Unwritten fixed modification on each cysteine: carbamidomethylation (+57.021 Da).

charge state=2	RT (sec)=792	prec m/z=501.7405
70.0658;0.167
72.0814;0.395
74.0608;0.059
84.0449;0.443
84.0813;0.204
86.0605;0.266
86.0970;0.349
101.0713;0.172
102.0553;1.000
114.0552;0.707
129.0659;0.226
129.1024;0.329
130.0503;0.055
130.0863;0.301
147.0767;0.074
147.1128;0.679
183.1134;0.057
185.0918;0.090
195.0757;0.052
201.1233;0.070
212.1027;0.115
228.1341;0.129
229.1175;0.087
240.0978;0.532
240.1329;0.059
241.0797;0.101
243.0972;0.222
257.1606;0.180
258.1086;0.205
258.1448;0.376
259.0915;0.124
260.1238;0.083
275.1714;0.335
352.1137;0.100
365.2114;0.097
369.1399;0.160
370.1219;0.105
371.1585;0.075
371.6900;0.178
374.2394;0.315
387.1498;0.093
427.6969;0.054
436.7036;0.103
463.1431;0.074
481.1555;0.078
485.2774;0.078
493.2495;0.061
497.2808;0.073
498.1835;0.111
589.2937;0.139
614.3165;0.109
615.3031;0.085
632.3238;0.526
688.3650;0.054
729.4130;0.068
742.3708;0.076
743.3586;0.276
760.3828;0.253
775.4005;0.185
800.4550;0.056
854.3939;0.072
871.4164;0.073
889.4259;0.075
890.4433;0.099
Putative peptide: (ac)-AEQEEVQK [0.99]
Molecular formula: C41H67N11O18
Monoisotopic mass: 1001.4666 Da
Precursor error: -0.1 ppm
Intensity explained: 76%
Bond coverage: 6 of 7
Neutral mass: 1001.466 Da
Order taken from the database: none
Marked peaks: imm. V 72.0814, imm. E-H2O 84.0449, imm. K-NH3 84.0813, a1+ 86.0605, imm. Q 101.0713, imm. E 102.0553, b1+ 114.0552, y1-H2O+ 129.1024, y1-NH3+ 130.0863, y1+ 147.1128, int. EV-CO 201.1233, int. VQ 228.1341, int. EV 229.1175, int. EQ-H2O 240.0978, int. EE-H2O 241.0797, b2+ 243.0972, y2-H2O+ 257.1606, int. EQ 258.1086, y2-NH3+ 258.1448, int. EE 259.0915, y2+ 275.1714, int. EQE-H2O 369.1399, b3+ 371.1585, y6-H2O++ 371.6900, y3+ 374.2394, int. EQE 387.1498, y7-NH3++ 436.7036, y5-H2O+ 614.3165, y5-NH3+ 615.3031, y5+ 632.3238, y6-H2O+ 742.3708, y6-NH3+ 743.3586, y6+ 760.3828, y7-H2O+ 871.4164, y7+ 889.4259

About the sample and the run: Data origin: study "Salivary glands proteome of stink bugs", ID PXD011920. Sample details: material: salivary glands (mature females); extract: soluble protein, trypsin digest. The protein sample was treated with trypsin for digestion. Data were collected on Q Exactive Plus.